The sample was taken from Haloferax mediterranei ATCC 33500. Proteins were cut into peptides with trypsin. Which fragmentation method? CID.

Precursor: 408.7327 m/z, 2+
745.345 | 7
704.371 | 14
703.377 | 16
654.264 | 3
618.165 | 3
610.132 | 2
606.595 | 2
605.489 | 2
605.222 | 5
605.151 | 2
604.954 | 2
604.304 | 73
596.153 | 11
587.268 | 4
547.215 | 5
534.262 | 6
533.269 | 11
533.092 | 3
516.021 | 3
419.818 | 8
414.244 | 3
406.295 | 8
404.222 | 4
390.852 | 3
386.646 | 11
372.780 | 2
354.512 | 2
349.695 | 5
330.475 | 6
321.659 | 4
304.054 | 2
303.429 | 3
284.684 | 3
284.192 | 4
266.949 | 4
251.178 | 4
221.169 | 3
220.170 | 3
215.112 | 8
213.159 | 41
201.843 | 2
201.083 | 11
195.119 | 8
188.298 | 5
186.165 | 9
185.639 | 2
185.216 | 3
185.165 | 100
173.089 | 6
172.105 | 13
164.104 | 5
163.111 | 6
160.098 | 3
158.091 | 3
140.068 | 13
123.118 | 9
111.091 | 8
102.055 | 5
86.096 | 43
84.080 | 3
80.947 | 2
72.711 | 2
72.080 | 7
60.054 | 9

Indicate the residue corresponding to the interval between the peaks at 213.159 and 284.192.
A difference of 71.033 is observed; it matches alanine (A), residue mass 71.037.

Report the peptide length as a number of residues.
The peptide is 8 residues long.

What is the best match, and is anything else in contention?
IVAETAGR
Conf.: 90%

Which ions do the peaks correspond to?
imm. V: 72.08
imm. L/I: 86.10
imm. E: 102.06
y1-NH3: 158.09
a2: 185.17
b2: 213.16
y2-NH3: 215.11
b3: 284.19
y4: 404.22
y5: 533.27
y6-NH3: 587.27
y6: 604.30
y7: 703.38

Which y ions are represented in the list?
y4, y5, y6 and y7.

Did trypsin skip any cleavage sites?
There are none.

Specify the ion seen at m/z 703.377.
The ion at m/z 703.377 is y7, corresponding to the last 7 residues (VAETAGR), charge 1+.

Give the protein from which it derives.
Aldehyde dehydrogenase (gabD2, I3R7V3), residues 242 to 249.